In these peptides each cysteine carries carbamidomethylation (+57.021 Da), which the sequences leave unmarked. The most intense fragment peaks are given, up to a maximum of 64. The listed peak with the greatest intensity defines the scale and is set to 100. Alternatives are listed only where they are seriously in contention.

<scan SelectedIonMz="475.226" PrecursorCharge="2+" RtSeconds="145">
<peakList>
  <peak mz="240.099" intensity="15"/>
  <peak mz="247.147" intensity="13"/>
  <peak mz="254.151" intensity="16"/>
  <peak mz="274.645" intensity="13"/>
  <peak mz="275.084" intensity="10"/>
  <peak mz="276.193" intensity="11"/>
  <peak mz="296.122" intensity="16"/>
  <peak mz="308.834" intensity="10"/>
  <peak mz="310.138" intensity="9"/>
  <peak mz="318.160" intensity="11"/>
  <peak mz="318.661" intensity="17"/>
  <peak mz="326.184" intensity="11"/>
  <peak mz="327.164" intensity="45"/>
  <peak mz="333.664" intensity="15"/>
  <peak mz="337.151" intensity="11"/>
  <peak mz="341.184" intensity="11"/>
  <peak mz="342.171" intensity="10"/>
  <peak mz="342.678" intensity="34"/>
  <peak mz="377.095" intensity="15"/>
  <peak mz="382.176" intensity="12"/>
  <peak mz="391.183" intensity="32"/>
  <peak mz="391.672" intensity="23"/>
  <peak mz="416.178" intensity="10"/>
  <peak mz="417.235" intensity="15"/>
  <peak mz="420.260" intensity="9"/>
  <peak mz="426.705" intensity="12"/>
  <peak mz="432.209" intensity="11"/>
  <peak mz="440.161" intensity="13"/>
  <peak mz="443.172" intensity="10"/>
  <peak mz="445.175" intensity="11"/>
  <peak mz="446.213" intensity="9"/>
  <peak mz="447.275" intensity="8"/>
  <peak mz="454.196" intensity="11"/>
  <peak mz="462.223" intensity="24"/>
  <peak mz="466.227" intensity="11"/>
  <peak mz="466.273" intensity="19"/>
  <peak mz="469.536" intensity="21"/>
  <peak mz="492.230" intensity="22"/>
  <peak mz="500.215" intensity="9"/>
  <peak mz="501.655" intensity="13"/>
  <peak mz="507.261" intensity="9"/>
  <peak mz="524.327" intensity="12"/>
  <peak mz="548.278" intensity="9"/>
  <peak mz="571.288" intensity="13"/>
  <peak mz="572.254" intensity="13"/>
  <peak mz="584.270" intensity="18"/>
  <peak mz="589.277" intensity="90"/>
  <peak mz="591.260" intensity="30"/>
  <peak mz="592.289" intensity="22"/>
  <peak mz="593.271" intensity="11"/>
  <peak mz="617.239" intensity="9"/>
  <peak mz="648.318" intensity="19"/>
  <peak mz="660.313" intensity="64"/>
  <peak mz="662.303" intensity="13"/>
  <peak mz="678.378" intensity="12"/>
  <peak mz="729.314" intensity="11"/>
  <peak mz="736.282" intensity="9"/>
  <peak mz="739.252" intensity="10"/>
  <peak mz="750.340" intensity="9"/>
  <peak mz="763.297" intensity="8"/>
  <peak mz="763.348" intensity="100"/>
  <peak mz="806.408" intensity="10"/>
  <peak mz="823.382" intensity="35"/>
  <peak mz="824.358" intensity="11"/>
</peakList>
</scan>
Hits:
1. SVTAEAEDK, 99%
Elemental formula: C38H64N10O18 | Calculated mass: 948.4400 Da | Bonds covered: 5 of 8 | Source protein: Ig domain protein (Cthe_2348, A3DHX1) | Neutral mass: 948.437 Da | Order taken from the database: S1-V2, E7-K9
Peak assignments: y3 = 391.183, y4 = 462.223, y5 = 591.260, y6 = 662.303, y7 = 763.348, y7^2 = 382.176, b4-18 = 341.184, precursor-18^2 = 466.227

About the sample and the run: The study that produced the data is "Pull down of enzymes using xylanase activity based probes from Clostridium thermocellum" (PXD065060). The sample derives from Acetivibrio thermocellus DSM 2360. Sample conditions: strain: DSM 2360; material: secretome; medium: MTC medium with cellobiose. The proteins underwent trypsin digestion. Mass spectrometer: timsTOF HT.